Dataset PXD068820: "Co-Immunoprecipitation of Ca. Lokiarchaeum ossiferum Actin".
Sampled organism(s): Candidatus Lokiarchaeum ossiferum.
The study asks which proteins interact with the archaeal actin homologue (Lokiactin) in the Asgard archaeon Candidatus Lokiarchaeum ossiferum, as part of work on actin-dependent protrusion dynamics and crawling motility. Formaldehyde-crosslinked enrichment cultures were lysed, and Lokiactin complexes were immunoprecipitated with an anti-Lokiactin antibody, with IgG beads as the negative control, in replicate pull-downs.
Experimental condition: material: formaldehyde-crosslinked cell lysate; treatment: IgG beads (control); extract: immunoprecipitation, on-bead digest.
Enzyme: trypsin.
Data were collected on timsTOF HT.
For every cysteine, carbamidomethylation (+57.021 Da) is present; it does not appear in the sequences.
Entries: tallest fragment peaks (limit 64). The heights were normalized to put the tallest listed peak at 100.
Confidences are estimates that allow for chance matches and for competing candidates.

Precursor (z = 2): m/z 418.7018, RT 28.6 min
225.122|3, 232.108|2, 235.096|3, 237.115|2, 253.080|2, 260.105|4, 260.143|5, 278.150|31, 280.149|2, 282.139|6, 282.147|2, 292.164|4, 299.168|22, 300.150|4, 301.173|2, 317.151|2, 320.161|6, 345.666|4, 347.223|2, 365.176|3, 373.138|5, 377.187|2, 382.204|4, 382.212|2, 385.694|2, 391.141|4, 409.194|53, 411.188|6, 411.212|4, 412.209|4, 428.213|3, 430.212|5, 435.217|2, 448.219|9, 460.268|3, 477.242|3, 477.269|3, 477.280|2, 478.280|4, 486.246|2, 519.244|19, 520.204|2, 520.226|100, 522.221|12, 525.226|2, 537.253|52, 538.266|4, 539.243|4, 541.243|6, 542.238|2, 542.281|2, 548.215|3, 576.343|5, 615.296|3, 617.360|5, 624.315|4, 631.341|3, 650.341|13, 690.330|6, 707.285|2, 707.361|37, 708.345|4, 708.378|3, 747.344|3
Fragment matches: 278.150 is y2, 409.194 is y3, 537.253 is y4, 650.341 is y5, 707.361 is y6, 300.150 is b3, 428.213 is b4, 260.143 is y2-18, 519.244 is y4-18, 520.226 is y4-17, 690.330 is y6-17, 345.666 is y6-17(2+), 282.147 is b3-18, 411.188 is b4-17, 541.243 is b5-18, 542.238 is b5-17, 260.105 is int(QM), 430.212 is int(GLQM)
Best hit: EGLQMMK, 99%
PTMs: none
Chemical formula: C34H61N9O11S2
Theoretical neutral mass: 835.3932 Da
Mass error: -5.0 ppm
Intensity explained: 66%
Source protein: ATP citrate synthase (NEF87_000073, A0ABY6HKG4)
Organism: Candidatus Lokiarchaeum
Measured neutral mass: 835.389 Da
Residues the ladder does not order: M6-K7